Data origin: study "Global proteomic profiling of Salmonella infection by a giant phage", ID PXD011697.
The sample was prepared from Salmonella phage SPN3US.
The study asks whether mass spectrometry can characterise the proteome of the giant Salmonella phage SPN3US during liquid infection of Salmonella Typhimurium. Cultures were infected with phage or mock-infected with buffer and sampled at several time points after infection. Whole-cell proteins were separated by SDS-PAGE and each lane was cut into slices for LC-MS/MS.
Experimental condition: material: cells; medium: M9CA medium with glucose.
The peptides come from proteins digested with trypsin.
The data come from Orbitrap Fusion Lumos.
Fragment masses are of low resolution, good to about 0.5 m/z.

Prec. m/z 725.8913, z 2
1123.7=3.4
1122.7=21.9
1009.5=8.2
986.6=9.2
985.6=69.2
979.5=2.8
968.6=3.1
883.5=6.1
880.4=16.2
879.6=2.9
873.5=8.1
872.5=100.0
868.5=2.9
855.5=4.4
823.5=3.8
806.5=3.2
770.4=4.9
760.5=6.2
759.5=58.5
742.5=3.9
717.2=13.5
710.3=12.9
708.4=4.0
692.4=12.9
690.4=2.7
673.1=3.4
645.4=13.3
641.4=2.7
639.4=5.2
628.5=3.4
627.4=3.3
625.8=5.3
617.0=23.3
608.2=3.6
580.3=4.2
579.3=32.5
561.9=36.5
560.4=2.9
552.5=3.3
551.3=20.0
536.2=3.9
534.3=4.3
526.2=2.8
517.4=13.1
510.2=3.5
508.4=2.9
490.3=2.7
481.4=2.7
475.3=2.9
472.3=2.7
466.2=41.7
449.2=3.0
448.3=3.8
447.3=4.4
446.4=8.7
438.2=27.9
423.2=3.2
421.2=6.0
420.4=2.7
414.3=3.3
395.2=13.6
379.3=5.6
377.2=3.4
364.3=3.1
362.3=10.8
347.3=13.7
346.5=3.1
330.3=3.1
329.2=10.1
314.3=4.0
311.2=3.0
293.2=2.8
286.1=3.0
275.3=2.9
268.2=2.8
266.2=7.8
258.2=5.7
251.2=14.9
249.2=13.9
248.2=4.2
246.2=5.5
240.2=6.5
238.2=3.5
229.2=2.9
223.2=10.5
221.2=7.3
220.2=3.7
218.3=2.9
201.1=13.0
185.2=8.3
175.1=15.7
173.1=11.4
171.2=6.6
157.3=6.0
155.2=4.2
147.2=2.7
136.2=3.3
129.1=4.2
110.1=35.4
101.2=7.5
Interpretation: AEQHLINQAVTAR
ID confidence: 99%
Also possible: nothing close
Modified residues: none; Order not fixed by the main ion series: A1-E2
Explained peaks: 110.1 imm(H) | 173.1 a2 | 175.1 y1 | 201.1 b2 | 229.2 y2-NH3 | 246.2 y2 | 311.2 b3-H2O | 329.2 b3 | 347.3 y3 | 438.2 a4 | 446.4 y4 | 466.2 b4 | 517.4 y5 | 551.3 a5 | 561.9 y10++ | 579.3 b5 | 580.3 b5 isotope | 617.0 y11-H2O++ | 627.4 y6-H2O | 645.4 y6 | 692.4 b6 | 717.2 p-H2O++ | 742.5 y7-NH3 | 759.5 y7 | 760.5 y7 isotope | 806.5 b7 | 855.5 y8-NH3 | 872.5 y8 | 873.5 y8 isotope | 968.6 y9-NH3 | 985.6 y9 | 986.6 y9 isotope | 1122.7 y10 | 1123.7 y10 isotope